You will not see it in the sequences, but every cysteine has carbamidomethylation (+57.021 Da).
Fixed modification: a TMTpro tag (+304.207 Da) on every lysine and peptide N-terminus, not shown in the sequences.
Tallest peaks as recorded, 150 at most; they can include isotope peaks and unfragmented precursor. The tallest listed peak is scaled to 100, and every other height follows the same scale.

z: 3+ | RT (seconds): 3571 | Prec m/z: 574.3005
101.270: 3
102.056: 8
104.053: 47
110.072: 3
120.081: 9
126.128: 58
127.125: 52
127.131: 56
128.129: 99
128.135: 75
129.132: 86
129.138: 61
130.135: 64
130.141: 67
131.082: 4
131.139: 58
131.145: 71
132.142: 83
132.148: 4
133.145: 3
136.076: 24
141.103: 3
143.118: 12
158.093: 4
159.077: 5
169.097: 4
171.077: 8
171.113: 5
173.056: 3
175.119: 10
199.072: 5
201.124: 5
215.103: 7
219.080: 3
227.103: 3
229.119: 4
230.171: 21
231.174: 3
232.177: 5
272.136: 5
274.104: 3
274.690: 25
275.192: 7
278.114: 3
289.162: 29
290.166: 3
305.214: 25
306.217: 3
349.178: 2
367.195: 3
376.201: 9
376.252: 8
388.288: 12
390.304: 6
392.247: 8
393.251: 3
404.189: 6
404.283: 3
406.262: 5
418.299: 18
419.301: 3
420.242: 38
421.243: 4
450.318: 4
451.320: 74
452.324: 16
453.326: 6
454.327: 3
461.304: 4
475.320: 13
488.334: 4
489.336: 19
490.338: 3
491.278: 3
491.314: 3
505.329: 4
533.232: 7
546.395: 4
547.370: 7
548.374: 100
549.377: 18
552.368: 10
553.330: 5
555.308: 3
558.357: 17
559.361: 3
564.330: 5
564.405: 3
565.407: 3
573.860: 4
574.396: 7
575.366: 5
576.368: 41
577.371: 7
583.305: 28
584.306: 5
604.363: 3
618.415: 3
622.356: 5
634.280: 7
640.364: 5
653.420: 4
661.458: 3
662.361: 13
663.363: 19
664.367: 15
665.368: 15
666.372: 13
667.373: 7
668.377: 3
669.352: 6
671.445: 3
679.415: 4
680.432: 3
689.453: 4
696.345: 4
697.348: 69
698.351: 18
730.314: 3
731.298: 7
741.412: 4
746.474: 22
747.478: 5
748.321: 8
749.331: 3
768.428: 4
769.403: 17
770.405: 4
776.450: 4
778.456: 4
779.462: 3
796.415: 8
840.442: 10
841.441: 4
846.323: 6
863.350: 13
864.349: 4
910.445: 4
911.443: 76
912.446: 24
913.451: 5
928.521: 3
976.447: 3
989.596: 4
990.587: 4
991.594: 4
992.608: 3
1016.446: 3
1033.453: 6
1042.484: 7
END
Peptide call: DYNVDMMPK (prob. 99%)
Mods: only the fixed ones
Calculated mass: 1719.8821 Da
Precursor error: -1.4 ppm
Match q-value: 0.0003
Measured neutral mass: 1719.880 Da
Matched peaks:
mz,ion
104.053,imm M
126.128,tag reporter
127.125,tag reporter
127.131,tag reporter
128.129,tag reporter
128.135,tag reporter
129.132,tag reporter
129.138,tag reporter
130.135,tag reporter
130.141,tag reporter
131.139,tag reporter
131.145,tag reporter
132.142,tag reporter
132.148,tag reporter
133.145,tag reporter
136.076,imm Y
215.103,int VD
274.690,y2++
275.192,y2++ 13C
278.114,int YN
305.214,intact tag
306.217,intact tag 13C
392.247,a1
393.251,a1 13C
420.242,b1
421.243,b1 13C
451.320,y1
452.324,y1 13C
453.326,y1 13C2
454.327,y1 13C3
548.374,y2
549.377,y2 13C
555.308,a2
583.305,b2
584.306,b2 13C
669.352,a3
679.415,y3
697.348,b3
698.351,b3 13C
796.415,b4
911.443,b5
912.446,b5 13C
913.451,b5 13C2
1042.484,b6
Apparently also in the isolation window: LASIGLDNTEDNR (3+, m/z 574.64): y1 175.119, y2 289.162, y3 404.189, b2 489.336, y4 533.232, b3 576.368, y5 634.280, b4 689.453, b5 746.474, y6 748.321, y7 863.350, y9 1033.453

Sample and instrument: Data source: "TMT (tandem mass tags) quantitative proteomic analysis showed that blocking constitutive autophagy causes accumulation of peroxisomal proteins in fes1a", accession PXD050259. The sample was prepared from Arabidopsis thaliana. enzyme=trypsin. Fragmentation was carried out by HCD, with Q Exactive HF as the instrument.